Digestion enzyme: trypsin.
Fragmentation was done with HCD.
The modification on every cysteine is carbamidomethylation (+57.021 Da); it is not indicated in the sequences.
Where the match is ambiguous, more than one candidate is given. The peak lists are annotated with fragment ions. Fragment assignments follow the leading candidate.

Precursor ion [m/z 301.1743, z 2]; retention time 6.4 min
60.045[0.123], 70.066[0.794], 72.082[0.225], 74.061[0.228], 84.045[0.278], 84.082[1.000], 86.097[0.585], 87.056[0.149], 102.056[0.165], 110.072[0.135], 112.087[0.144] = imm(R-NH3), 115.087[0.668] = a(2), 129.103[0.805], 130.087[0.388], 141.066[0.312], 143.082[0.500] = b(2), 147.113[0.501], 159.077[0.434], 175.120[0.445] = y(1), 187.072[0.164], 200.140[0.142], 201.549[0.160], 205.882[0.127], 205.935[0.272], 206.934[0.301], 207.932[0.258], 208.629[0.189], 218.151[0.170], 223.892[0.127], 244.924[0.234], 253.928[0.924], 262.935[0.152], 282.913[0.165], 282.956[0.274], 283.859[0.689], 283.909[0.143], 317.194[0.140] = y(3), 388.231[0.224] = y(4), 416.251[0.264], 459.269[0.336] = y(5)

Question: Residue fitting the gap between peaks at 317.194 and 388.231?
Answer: The gap comes to 71.037. The residue that fits is alanine (A), residue mass 71.037.

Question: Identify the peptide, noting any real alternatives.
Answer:
1. AAAAAAR 95%